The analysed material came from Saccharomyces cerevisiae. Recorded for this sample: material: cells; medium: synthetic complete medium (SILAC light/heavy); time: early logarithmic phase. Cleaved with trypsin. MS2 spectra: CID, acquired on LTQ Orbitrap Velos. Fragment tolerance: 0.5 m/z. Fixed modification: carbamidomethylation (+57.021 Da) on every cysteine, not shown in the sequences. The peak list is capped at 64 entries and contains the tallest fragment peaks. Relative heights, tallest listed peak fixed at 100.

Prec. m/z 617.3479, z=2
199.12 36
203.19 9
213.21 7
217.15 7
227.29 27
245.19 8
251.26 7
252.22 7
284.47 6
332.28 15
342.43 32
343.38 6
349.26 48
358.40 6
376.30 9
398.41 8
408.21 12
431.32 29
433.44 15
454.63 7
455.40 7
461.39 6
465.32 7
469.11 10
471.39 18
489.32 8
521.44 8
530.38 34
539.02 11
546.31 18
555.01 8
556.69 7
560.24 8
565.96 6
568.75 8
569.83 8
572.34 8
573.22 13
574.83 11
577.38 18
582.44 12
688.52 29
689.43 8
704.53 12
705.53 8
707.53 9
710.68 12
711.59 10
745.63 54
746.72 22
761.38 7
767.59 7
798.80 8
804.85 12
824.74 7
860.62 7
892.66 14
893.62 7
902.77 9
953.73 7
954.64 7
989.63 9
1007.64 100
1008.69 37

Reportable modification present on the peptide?
Yes. Modification entry: a heavy SILAC label on R11.

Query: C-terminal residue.
Residue: arginine (R).

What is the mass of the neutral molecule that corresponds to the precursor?
1232.681 Da, the result of (m/z minus 1.00728) times 2.

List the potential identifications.
- LIDFGSAVVFR(+10.01) - very high

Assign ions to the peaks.
199.12 is a2; 227.29 is b2; 332.28 is y2; 342.43 is b3; 431.32 is y3; 461.39 is a4; 471.39 is b4-H2O; 489.32 is b4; 530.38 is y4; 546.31 is b5; 688.52 is y6; 689.43 is y6 isotope; 704.53 is b7; 745.63 is y7; 746.72 is y7 isotope; 892.66 is y8; 893.62 is y8 isotope; 902.77 is b9; 989.63 is y9-H2O; 1007.64 is y9; 1008.69 is y9 isotope

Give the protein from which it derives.
Serine/threonine-protein kinase HRK1 (HRK1, Q08732), residues 356 to 366.